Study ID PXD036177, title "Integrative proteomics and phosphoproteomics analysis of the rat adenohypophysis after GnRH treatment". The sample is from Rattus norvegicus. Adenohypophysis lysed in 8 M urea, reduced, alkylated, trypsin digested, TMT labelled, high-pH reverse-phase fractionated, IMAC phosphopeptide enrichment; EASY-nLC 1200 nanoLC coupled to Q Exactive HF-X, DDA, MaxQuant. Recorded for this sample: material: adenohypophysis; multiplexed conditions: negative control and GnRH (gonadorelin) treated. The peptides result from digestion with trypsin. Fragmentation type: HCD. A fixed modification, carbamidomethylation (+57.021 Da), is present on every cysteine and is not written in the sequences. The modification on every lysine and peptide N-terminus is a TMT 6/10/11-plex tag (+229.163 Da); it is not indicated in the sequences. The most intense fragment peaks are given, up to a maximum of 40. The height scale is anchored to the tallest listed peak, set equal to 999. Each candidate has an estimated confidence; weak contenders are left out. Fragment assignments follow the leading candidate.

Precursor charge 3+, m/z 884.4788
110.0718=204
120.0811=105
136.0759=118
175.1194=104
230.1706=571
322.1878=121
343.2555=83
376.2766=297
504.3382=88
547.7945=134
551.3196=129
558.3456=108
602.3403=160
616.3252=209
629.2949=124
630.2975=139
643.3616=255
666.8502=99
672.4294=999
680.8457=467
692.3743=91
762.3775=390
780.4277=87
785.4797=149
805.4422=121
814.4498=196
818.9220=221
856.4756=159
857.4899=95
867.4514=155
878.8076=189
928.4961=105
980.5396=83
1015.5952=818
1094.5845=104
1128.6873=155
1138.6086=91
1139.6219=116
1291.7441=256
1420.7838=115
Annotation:
110.0718 → immonium H
120.0811 → immonium F
136.0759 → immonium Y
175.1194 → y1
230.1706 → intact tag
322.1878 → y2
343.2555 → b1
547.7945 → b8++
616.3252 → b9++
643.3616 → b4
680.8457 → b10++
692.3743 → y6
762.3775 → b11++
780.4277 → b5
818.9220 → b12++
867.4514 → b6
878.8076 → prec-NH3+++
980.5396 → b7
1015.5952 → y9
1094.5845 → b8
1128.6873 → y10
1291.7441 → y11
1420.7838 → y12
Candidate peptides: {"IANDHSLNHEYLPILGLAEFR": 0.99}
Formula: C118[13C]4H188N31[15N]O34
Calculated mass: 2650.4070 Da
Precursor mass error: +2.8 ppm
Bonds covered: 13 of 20
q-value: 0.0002
Protein: Aspartate aminotransferase, cytoplasmic (Got1, P13221)
Precursor neutral mass: 2650.415 Da